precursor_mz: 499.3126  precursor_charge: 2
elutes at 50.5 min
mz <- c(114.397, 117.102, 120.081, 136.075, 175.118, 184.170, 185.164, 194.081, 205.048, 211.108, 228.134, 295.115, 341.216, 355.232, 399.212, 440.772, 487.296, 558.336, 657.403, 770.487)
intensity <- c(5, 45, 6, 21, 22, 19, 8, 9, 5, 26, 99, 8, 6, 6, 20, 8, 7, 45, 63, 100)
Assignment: VQIVAALQR
Match confidence: 99%
Molecular formula: C44H80N14O12
Share of listed intensity explained: 71%
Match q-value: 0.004
Neutral mass: 996.611 Da
Stretches of unproven order: V1-Q2, A6-Q8
Fragment matches: y7 at 770.487, b2 at 228.134, y6 at 657.403, y5 at 558.336, b2-NH3 at 211.108, y1 at 175.118, y4 at 487.296, internal IVAA at 355.232, b3 at 341.216

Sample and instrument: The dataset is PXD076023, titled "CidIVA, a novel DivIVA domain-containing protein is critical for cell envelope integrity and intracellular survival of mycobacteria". FLAG immunoprecipitation from cell lysates; reduction with TCEP, alkylation with iodoacetamide, trypsin digestion 16 h at 37 °C, C18 cleanup; LC-MS/MS on Orbitrap, Proteome Discoverer results. Experimental condition: organism: Mycobacterium smegmatis; material: cell lysate immunoprecipitate; treatment: anti-FLAG pull-down; time: 12 h growth. Digestion protease: trypsin. Mass spectrometer orbitrap, fragmentation HCD.